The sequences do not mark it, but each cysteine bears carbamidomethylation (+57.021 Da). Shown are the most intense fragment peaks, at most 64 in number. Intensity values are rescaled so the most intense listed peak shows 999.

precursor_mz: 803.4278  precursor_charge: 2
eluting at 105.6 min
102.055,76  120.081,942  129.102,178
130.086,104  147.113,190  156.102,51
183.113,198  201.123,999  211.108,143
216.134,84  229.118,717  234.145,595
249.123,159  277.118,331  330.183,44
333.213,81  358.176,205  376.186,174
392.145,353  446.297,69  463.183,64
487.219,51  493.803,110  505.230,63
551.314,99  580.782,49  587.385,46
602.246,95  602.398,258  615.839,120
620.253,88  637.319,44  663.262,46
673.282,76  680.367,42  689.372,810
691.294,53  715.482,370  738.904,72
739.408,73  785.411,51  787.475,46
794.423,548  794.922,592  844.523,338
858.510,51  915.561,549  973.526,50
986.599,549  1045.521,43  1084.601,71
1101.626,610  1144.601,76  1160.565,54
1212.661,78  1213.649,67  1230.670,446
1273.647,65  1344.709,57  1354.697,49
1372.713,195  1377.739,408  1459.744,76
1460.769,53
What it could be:
#1 EVFEDAAEIRLVSK, 0.99
PTMs: none | Formula: C71H116N18O24 | Monoisotopic mass: 1604.8410 Da | Precursor error: +0.0 ppm | Share of listed intensity explained: 94% | Protein: Nucleolin (NCL, P19338) | Species: Homo sapiens | Neutral mass: 1604.841 Da | Order not shown by the fragments: none
Labelled peaks:
mz,ion
102.055,a1
120.081,immonium F
129.102,y1-H2O
130.086,y1-NH3
147.113,y1
201.123,a2
211.108,b2-H2O
216.134,y2-H2O
229.118,b2
234.145,y2
249.123,int. FE-CO
277.118,int. FE
333.213,y3
358.176,b3-H2O
376.186,b3
392.145,int. FED
446.297,y4
463.183,int. FEDA
487.219,b4-H2O
493.803,y9(2+)
505.230,b4
551.314,y10(2+)
580.782,b10(2+)
602.246,b5-H2O
602.398,y5
615.839,y11(2+)
620.253,b5
637.319,b11(2+)
673.282,b6-H2O
680.367,y12-H2O(2+)
689.372,y12(2+)
691.294,b6
715.482,y6
738.904,y13(2+)
739.408,y13(2+)+i
794.423,precursor-H2O(2+)
794.922,precursor-H2O(2+)+i
844.523,y7
915.561,y8
986.599,y9
1084.601,y10-NH3
1101.626,y10
1160.565,b10
1212.661,y11-H2O
1213.649,y11-NH3
1230.670,y11
1273.647,b11
1344.709,a12
1354.697,b12-H2O
1372.713,b12
1377.739,y12
1459.744,b13

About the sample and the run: Origin (species): Homo sapiens. The sample: method: Q Exactive, LC-MS/MS. The proteins had been digested by trypsin. Acquired with HCD fragmentation.